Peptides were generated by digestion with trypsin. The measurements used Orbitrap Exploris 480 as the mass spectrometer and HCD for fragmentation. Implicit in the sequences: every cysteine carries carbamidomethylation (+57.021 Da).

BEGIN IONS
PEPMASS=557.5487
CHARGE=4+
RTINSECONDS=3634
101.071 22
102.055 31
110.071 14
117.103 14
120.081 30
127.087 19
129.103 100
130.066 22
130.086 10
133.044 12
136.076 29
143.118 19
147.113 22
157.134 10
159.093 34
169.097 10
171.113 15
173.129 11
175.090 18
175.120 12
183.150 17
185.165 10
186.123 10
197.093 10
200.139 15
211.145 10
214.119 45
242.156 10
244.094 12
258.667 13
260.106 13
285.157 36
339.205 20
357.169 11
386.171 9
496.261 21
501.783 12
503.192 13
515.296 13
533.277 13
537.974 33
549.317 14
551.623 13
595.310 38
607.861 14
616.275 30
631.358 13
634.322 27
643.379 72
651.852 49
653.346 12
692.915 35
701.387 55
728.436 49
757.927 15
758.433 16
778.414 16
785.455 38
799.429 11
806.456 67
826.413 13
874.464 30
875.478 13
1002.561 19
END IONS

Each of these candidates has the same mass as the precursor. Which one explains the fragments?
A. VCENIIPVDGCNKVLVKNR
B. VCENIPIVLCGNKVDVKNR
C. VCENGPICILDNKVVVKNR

Select B (VCENIPIVLCGNKVDVKNR). Matched b and y fragment ions: 10 for A, 14 for B and 4 for C.

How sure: confident
Assignments: 175.120 y1, 258.667 y4^2, 631.358 y5, 515.296 y9^2, 595.310 y10^2, 651.852 y11^2, 701.387 y12^2, 757.927 y13^2, 806.456 y14^2, 537.974 y14^3, 260.106 b2, 503.192 b4, 616.275 b5, 826.413 b7, 102.055 imm(E), 133.044 imm(C(cam)), 758.433 y13^2 iso1